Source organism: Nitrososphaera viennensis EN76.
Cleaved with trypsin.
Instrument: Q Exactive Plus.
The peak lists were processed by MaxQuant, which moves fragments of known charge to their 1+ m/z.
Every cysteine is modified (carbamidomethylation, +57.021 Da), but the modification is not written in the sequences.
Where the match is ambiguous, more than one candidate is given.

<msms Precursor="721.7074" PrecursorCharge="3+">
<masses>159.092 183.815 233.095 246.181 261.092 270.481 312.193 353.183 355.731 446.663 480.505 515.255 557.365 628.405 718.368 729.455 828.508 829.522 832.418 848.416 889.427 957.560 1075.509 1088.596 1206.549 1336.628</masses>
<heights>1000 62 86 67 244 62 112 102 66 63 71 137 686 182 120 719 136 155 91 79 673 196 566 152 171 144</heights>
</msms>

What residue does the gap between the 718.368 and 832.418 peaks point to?
Delta = 114.050; match: asparagine (N) (residue mass 114.043).

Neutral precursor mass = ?
Taking the proton mass 1.00728 off the m/z and then multiplying by 3 gives 2162.100 Da.

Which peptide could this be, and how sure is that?
RWFVENGWMEVTAPTIVK
Conf.: 99%

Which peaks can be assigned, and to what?
* 246.181 = y2
* 557.365 = y5
* 628.405 = y6
* 729.455 = y7
* 828.508 = y8
* 957.560 = y9
* 1088.596 = y10
* 718.368 = b5
* 832.418 = b6
* 889.427 = b7
* 1075.509 = b8
* 1206.549 = b9
* 233.095 = int. ME-28
* 261.092 = int. ME
* 312.193 = int. PTI
* 159.092 = imm(W)

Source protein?
Asparagine--tRNA ligase (asnS, A0A060HUY8), residues 142 to 159.

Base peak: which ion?
That's imm(W) at m/z 159.092, in other words the immonium ion of tryptophan.